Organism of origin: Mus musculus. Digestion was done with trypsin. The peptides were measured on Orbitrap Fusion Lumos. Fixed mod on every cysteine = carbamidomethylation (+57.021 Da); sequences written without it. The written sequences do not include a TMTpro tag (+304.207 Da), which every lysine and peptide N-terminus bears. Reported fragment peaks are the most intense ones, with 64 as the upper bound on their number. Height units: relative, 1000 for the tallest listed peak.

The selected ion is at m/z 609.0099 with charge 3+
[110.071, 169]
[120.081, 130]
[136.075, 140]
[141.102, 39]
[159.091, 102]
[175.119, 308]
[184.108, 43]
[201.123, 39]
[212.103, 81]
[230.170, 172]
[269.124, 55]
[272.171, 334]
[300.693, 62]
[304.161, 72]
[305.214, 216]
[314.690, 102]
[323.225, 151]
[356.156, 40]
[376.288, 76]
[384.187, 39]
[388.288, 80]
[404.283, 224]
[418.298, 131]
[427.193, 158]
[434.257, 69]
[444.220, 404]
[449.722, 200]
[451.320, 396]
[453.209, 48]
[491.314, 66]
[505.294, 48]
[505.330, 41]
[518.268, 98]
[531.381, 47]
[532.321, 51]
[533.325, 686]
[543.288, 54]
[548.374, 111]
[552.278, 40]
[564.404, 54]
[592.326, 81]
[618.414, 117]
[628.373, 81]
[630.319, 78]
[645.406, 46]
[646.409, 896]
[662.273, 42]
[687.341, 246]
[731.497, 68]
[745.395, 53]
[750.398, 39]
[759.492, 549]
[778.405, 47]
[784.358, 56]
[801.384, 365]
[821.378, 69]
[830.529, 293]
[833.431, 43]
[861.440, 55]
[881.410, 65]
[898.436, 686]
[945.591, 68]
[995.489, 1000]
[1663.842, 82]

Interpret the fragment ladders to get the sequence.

Precursor: m/z 609.0099; charge: 3+; neutral mass: 1824.008 Da.

y ions read from the C-terminal end; the starting point is water plus a proton (19.018):
y1 175.119: +156.101 = R
y ion 444.220: +269.101 = an unresolved gap
y ion 543.288: +99.068 = V
y ion 630.319: +87.031 = S
y ion 687.341: +57.022 = G
y ion 801.384: +114.043 = N
y ion 898.436: +97.052 = P
y ion 995.489: +97.053 = P
From: last y ion; to: whole peptide (MH+); difference: 829.53 = an unresolved gap

b series, N-terminal end first, starting from the mass of a proton (1.007):
b1 404.283: +403.276 = V with the terminal +304.21
b2 533.325: +129.042 = E
b3 646.409: +113.084 = L/I
b4 759.492: +113.083 = L/I
b5 830.529: +71.037 = A

What the steps support is VELLAPPNGSV{269.101}R; they leave the rest open. Each L may be isoleucine.

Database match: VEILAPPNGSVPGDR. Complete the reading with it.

269.101 Da is PGD, whose residues add up to 269.101.
The peptide's calculated mass is 1824.007 Da.

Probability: 99%
Fragment matches:
  995.489 y10
  646.409 b3
  533.325 b2
  898.436 y9
  759.492 b4
  444.220 y4
  801.384 y8
  175.119 y1
  830.529 b5
  687.341 y7
  404.283 b1
  305.214 tag ion
  449.722 y9++
  427.193 y4-NH3
  618.414 a3
  212.103 internal PN
  630.319 y6
  376.288 a1
  731.497 a4
  881.410 y9-NH3
  784.358 y8-NH3
  269.124 internal PNG
  543.288 y5
  453.209 internal PPNGS
  184.108 internal PN-CO
  505.330 a2
  356.156 internal PNGS
  552.278 internal PPNGSV